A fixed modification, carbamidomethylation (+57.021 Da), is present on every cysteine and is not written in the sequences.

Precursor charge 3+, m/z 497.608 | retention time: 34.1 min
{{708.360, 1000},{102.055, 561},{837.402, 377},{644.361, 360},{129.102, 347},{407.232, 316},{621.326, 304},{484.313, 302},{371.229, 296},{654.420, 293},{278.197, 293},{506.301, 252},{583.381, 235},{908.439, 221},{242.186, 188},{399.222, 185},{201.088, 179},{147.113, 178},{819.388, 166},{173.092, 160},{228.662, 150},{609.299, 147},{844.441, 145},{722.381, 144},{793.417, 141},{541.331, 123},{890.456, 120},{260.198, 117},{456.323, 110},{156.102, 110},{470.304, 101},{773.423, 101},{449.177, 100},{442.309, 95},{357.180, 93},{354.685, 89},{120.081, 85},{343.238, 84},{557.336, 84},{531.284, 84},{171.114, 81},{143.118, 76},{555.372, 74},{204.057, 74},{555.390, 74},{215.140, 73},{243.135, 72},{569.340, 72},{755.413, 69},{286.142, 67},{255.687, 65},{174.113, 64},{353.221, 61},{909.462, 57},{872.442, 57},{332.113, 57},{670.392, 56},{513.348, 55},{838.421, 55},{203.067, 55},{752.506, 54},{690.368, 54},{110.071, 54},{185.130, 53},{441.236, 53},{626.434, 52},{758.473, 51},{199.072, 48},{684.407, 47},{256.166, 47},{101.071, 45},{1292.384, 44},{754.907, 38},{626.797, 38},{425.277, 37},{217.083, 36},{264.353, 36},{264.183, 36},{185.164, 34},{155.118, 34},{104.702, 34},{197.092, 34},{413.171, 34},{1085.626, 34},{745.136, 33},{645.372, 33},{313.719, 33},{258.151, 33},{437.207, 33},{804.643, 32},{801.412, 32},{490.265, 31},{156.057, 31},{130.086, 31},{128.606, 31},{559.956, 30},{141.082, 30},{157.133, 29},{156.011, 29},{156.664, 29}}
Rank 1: LKEIVAESDVM[Oxidation]LK
P(correct): 0.99
Share of listed intensity explained: 53%; Species: Homo sapiens; Neutral mass: 1489.802 Da
Interpreted peaks: imm(E) (102.055); y1-H2O (129.102); y1-NH3 (130.086); y1 (147.113); b2 (242.186); y2 (260.198); a3 (343.238); b3-H2O (353.221); y6++ (354.685); b3 (371.229); y3 (407.232); b4 (484.313); y4 (506.301); a5 (555.390); b5 (583.381); y5 (621.326); y6-CH4SO (644.361); b6 (654.420); y6 (708.360); y7-H2O (819.388); y7 (837.402); y8-CH4SO (844.441); y8 (908.439)

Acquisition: Sample source (organism): Homo sapiens. The protein sample was treated with trypsin for digestion. Fragmentation technique: HCD.